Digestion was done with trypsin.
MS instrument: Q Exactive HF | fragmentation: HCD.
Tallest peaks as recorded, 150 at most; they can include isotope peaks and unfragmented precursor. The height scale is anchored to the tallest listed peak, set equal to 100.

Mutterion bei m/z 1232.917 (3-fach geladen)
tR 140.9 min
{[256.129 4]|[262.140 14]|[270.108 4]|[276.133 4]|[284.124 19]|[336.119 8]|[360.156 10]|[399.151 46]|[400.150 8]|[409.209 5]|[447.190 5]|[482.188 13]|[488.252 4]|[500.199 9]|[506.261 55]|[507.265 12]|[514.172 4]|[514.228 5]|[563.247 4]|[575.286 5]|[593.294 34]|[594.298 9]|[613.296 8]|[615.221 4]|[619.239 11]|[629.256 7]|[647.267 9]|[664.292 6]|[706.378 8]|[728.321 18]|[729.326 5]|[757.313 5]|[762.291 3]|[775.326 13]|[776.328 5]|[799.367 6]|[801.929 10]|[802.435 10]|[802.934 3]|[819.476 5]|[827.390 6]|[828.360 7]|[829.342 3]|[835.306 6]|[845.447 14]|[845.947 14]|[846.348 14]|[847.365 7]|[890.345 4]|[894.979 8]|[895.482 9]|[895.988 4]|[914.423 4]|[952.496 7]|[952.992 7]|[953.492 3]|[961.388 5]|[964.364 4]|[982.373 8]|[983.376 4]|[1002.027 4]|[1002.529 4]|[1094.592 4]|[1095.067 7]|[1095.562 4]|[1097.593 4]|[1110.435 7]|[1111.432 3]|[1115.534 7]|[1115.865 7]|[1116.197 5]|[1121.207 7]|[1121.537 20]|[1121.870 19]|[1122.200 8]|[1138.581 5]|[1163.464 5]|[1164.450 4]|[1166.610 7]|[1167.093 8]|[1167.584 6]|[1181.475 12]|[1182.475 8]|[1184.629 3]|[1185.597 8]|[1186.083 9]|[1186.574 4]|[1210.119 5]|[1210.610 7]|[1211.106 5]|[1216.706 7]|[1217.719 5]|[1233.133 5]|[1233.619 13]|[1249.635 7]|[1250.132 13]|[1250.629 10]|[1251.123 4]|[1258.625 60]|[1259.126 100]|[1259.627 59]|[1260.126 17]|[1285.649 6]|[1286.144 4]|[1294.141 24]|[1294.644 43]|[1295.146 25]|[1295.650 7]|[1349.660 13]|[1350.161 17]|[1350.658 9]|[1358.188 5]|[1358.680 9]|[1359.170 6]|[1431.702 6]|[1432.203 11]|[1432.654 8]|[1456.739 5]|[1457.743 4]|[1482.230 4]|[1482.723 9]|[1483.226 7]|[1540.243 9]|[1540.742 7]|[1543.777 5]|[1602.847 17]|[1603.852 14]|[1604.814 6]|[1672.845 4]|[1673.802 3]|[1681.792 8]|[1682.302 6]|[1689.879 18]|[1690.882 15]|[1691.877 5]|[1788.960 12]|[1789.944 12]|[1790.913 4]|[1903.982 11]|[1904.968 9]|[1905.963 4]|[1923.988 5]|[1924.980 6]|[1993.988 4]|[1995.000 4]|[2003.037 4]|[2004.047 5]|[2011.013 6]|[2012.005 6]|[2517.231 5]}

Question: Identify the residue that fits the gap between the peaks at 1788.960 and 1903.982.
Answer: That is a gap of 115.022, so it matches aspartate (D) (residue mass 115.027).

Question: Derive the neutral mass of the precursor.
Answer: The value is 3695.729 Da, the product of (m/z − 1.00728) and 3.

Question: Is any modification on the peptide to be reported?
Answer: Negative.

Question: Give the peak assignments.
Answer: {"262.14": "y2 +DK", "409.21": "y3 +F", "506.26": "y4 +P", "593.29": "y5 +S", "706.38": "y6 +L", "819.48": "y7 +L", "1216.71": "y10 +RLQ", "1602.85": "y14", "801.93": "y14++", "1689.88": "y15 +S", "845.45": "y15++", "1788.96": "y16 +V", "894.98": "y16++", "1903.98": "y17 +D", "952.50": "y17++", "2003.04": "y18 +V", "1002.03": "y18++", "1166.61": "y22++", "1210.12": "y23++ +S", "1258.63": "y24++ +P", "1294.14": "y25++ +A", "1358.19": "y26++ +Q", "1431.70": "y27++ +F", "1482.23": "y28++ +T", "1121.21": "y32+++", "336.12": "b3 +GYD", "619.24": "b6 +PGE", "835.31": "b8 +DT", "982.37": "b9 +F", "1110.44": "b10 +Q", "1181.48": "b11 +A", "488.25": "y4-H2O", "575.29": "y5-H2O", "1672.85": "y15-NH3", "1249.64": "y24-H2O++", "1250.13": "y24-NH3++", "1285.65": "y25-NH3++", "1349.66": "y26-NH3++", "964.36": "b9-H2O", "1163.46": "b11-H2O", "1164.45": "b11-NH3", "256.13": "int APS", "270.11": "int DPG", "276.13": "int FQ", "284.12": "int PGE", "360.16": "int PFD", "399.15": "int DPGE", "447.19": "int SPFD", "500.20": "int PGEDT", "514.23": "int PSGSGQ", "647.27": "int PGEDTF", "400.15": "int DPGE isotope", "507.27": "y4 isotope", "594.30": "y5 isotope", "802.44": "y14++ isotope", "802.93": "y14++ 2nd isotope", "845.95": "y15++ isotope", "895.48": "y16++ isotope", "895.99": "y16++ 2nd isotope", "952.99": "y17++ isotope", "953.49": "y17++ 2nd isotope", "983.38": "b9 isotope", "1002.53": "y18++ isotope", "1111.43": "b10 isotope", "1121.54": "y32+++ isotope", "1121.87": "y32+++ 2nd isotope", "1122.20": "y32+++ 3rd isotope", "1182.48": "b11 isotope", "1210.61": "y23++ isotope", "1211.11": "y23++ 2nd isotope", "1217.72": "y10 isotope", "1250.63": "y24-NH3++ isotope", "1251.12": "y24-NH3++ 2nd isotope", "1259.13": "y24++ isotope", "1259.63": "y24++ 2nd isotope", "1260.13": "y24++ 3rd isotope", "1286.14": "y25-NH3++ isotope", "1294.64": "y25++ isotope", "1295.15": "y25++ 2nd isotope", "1295.65": "y25++ 3rd isotope", "1350.16": "y26-NH3++ isotope", "1350.66": "y26-NH3++ 2nd isotope", "1358.68": "y26++ isotope", "1359.17": "y26++ 2nd isotope", "1432.20": "y27++ isotope", "1482.72": "y28++ isotope", "1483.23": "y28++ 2nd isotope", "1603.85": "y14 isotope", "1690.88": "y15 isotope", "1691.88": "y15 2nd isotope", "2004.05": "y18 isotope"}

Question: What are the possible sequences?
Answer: GYDPGEDTFQAPSGSGQVDVSPSSDRLQLLSPFDK
How sure: confident, 99%